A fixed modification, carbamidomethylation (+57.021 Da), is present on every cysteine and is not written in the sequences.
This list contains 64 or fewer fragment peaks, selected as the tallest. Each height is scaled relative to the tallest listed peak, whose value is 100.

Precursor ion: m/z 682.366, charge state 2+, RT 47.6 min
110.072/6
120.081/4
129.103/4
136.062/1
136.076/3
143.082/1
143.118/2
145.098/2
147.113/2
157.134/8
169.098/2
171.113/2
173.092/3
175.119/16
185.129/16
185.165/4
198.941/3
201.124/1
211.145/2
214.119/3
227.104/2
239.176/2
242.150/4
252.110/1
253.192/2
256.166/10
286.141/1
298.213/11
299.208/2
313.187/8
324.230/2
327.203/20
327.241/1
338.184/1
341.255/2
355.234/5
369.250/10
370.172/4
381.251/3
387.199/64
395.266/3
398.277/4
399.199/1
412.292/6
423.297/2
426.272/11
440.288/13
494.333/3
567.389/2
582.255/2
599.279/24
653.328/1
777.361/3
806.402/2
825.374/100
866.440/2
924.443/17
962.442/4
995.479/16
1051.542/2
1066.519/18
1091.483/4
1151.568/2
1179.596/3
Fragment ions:
y1: 175.119
y3: 387.199
y5: 599.279
y7: 825.374
y8: 924.443
y9: 995.479
y10: 1066.519
y11: 1179.596
b2: 185.129
b3: 298.213
b4: 369.250
b5: 440.288
y3-NH3: 370.172
y5-NH3: 582.255
a2: 157.134
a4: 341.255
a5: 412.292
internal-AA: 143.082
internal-AV-CO: 143.118
internal-AV: 171.113
internal-PE: 227.104
internal-AAV: 242.150
internal-IAA: 256.166
internal-IAAV: 355.234
Top hit: ALIAAVPEPDPDR
Match probability: 0.99
Elemental formula: C60H98N16O20
Explained intensity: 73%
Order taken from the database: A1-L2, P7-E8, P9-D10, P11-D12

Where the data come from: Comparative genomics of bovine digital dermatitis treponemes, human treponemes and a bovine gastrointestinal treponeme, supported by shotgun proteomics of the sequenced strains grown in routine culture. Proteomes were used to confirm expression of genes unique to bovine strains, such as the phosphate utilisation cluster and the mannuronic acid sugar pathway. Sample conditions: organism: Treponema phagedenis; material: cell pellet. The peptides result from digestion with trypsin. The instrument in this experiment was Q Exactive.